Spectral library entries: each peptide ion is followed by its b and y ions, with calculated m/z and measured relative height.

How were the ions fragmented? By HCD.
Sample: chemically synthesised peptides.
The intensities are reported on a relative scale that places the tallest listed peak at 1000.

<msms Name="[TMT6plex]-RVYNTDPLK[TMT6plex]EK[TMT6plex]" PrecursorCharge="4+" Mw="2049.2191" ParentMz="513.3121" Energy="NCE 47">
<peaks>
<ion mz="489.76" intensity="1000" label="b6^2"/>
<ion mz="536.86" intensity="740" label="y5^2"/>
<ion mz="505.32" intensity="550" label="y2"/>
<ion mz="376.28" intensity="500" label="y1"/>
<ion mz="978.52" intensity="280" label="b6"/>
<ion mz="193.64" intensity="270" label="b1^2"/>
<ion mz="431.79" intensity="220" label="y3^2"/>
<ion mz="488.33" intensity="210" label="y4^2"/>
<ion mz="386.27" intensity="170" label="b1"/>
<ion mz="381.73" intensity="100" label="b4^2"/>
<ion mz="648.40" intensity="70" label="b3"/>
<ion mz="538.29" intensity="60" label="b7^2"/>
<ion mz="762.45" intensity="60" label="b4"/>
<ion mz="432.25" intensity="50" label="b5^2"/>
<ion mz="594.37" intensity="50" label="y6^2"/>
<ion mz="324.71" intensity="40" label="b3^2"/>
<ion mz="485.34" intensity="40" label="b2"/>
<ion mz="863.49" intensity="40" label="b5"/>
<ion mz="243.17" intensity="30" label="b2^2"/>
<ion mz="515.98" intensity="20" label="b9^3"/>
<ion mz="644.90" intensity="20" label="y7^2"/>
<ion mz="862.58" intensity="20" label="y3"/>
<ion mz="358.24" intensity="10" label="y5^3"/>
<ion mz="1188.66" intensity="10" label="b8"/>
</peaks>
</msms>

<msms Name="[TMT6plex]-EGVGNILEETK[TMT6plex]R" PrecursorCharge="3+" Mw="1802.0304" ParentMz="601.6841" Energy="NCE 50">
<peaks>
<ion mz="686.37" intensity="1000" label="b5"/>
<ion mz="572.32" intensity="520" label="b4"/>
<ion mz="175.12" intensity="510" label="y1"/>
<ion mz="416.23" intensity="480" label="b2"/>
<ion mz="359.21" intensity="340" label="b1"/>
<ion mz="515.30" intensity="320" label="b3"/>
<ion mz="799.45" intensity="130" label="b6"/>
<ion mz="1004.59" intensity="80" label="y6"/>
<ion mz="1288.74" intensity="70" label="y9"/>
<ion mz="891.51" intensity="60" label="y5"/>
<ion mz="762.47" intensity="50" label="y4"/>
<ion mz="317.22" intensity="40" label="y3^2"/>
<ion mz="381.74" intensity="40" label="y4^2"/>
<ion mz="633.42" intensity="40" label="y3"/>
<ion mz="912.54" intensity="40" label="b7"/>
<ion mz="266.69" intensity="20" label="y2^2"/>
<ion mz="532.38" intensity="20" label="y2"/>
<ion mz="1041.58" intensity="20" label="b8"/>
<ion mz="1231.72" intensity="20" label="y8"/>
</peaks>
</msms>

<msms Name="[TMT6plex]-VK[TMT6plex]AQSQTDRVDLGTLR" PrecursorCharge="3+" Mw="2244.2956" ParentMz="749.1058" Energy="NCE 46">
<peaks>
<ion mz="175.12" intensity="1000" label="y1"/>
<ion mz="559.36" intensity="980" label="y5"/>
<ion mz="329.24" intensity="330" label="b1"/>
<ion mz="658.88" intensity="170" label="b8^2"/>
<ion mz="443.30" intensity="140" label="b4^2"/>
<ion mz="773.45" intensity="140" label="y7"/>
<ion mz="674.38" intensity="120" label="y6"/>
<ion mz="288.20" intensity="110" label="y2"/>
<ion mz="446.27" intensity="110" label="y4"/>
<ion mz="343.75" intensity="100" label="b2^2"/>
<ion mz="686.50" intensity="100" label="b2"/>
<ion mz="465.28" intensity="90" label="y8^2"/>
<ion mz="843.98" intensity="80" label="b11^2"/>
<ion mz="550.85" intensity="70" label="b6^2"/>
<ion mz="379.27" intensity="60" label="b3^2"/>
<ion mz="486.82" intensity="60" label="b5^2"/>
<ion mz="389.25" intensity="40" label="y3"/>
<ion mz="757.53" intensity="40" label="b3"/>
<ion mz="885.59" intensity="40" label="b4"/>
<ion mz="1036.10" intensity="40" label="b15^2"/>
<ion mz="736.93" intensity="30" label="b9^2"/>
<ion mz="1044.58" intensity="30" label="y9"/>
<ion mz="929.55" intensity="20" label="y8"/>
</peaks>
</msms>

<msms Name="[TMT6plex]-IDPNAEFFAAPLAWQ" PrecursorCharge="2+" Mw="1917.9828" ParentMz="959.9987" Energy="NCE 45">
<peaks>
<ion mz="458.28" intensity="1000" label="b2"/>
<ion mz="869.46" intensity="560" label="b6"/>
<ion mz="669.38" intensity="220" label="b4"/>
<ion mz="1016.53" intensity="210" label="b7"/>
<ion mz="147.08" intensity="180" label="y1"/>
<ion mz="343.25" intensity="180" label="b1"/>
<ion mz="740.41" intensity="180" label="b5"/>
<ion mz="333.16" intensity="80" label="y2"/>
<ion mz="555.33" intensity="50" label="b3"/>
<ion mz="1163.59" intensity="50" label="b8"/>
<ion mz="1234.63" intensity="30" label="b9"/>
</peaks>
</msms>

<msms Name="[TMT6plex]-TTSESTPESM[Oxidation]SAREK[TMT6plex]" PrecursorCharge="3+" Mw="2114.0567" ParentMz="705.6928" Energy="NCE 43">
<peaks>
<ion mz="836.42" intensity="1000" label="b6"/>
<ion mz="648.34" intensity="920" label="b4"/>
<ion mz="331.22" intensity="898" label="b1"/>
<ion mz="376.28" intensity="807" label="y1"/>
<ion mz="366.73" intensity="773" label="y4^2"/>
<ion mz="735.37" intensity="750" label="b5"/>
<ion mz="505.32" intensity="705" label="y2"/>
<ion mz="432.27" intensity="455" label="b2"/>
<ion mz="519.30" intensity="386" label="b3"/>
<ion mz="410.25" intensity="364" label="y5^2"/>
<ion mz="1062.52" intensity="227" label="b8"/>
<ion mz="527.28" intensity="102" label="y7^2"/>
<ion mz="933.47" intensity="102" label="b7"/>
<ion mz="732.46" intensity="91" label="y4"/>
</peaks>
</msms>

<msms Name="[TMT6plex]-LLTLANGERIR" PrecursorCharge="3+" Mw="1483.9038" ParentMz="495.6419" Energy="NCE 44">
<peaks>
<ion mz="557.39" intensity="1000" label="b3"/>
<ion mz="456.34" intensity="790" label="b2"/>
<ion mz="343.25" intensity="660" label="b1"/>
<ion mz="175.12" intensity="610" label="y1"/>
<ion mz="670.47" intensity="260" label="b4"/>
<ion mz="571.84" intensity="230" label="y10^2"/>
<ion mz="288.20" intensity="180" label="y2"/>
<ion mz="222.66" intensity="150" label="y3^2"/>
<ion mz="815.45" intensity="140" label="y7"/>
<ion mz="515.29" intensity="120" label="y9^2"/>
<ion mz="599.36" intensity="100" label="b9^2"/>
<ion mz="744.41" intensity="100" label="y6"/>
<ion mz="408.23" intensity="80" label="y7^2"/>
<ion mz="741.51" intensity="80" label="b5"/>
<ion mz="372.71" intensity="70" label="y6^2"/>
<ion mz="444.30" intensity="70" label="y3"/>
<ion mz="464.77" intensity="70" label="y8^2"/>
<ion mz="1029.58" intensity="60" label="y9"/>
<ion mz="315.69" intensity="50" label="y5^2"/>
<ion mz="630.37" intensity="50" label="y5"/>
<ion mz="928.53" intensity="50" label="y8"/>
<ion mz="287.18" intensity="40" label="y4^2"/>
<ion mz="1041.61" intensity="30" label="b8"/>
</peaks>
</msms>

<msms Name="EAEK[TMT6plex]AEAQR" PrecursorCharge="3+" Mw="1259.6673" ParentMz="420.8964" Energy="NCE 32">
<peaks>
<ion mz="574.29" intensity="1000" label="y5"/>
<ion mz="503.26" intensity="820" label="y4"/>
<ion mz="374.21" intensity="710" label="y3"/>
<ion mz="466.28" intensity="380" label="y6^2"/>
<ion mz="175.12" intensity="340" label="y1"/>
<ion mz="530.80" intensity="250" label="y7^2"/>
<ion mz="566.32" intensity="150" label="y8^2"/>
<ion mz="379.72" intensity="140" label="b5^2"/>
<ion mz="687.39" intensity="120" label="b4"/>
<ion mz="201.09" intensity="110" label="b2"/>
<ion mz="303.18" intensity="80" label="y2"/>
</peaks>
</msms>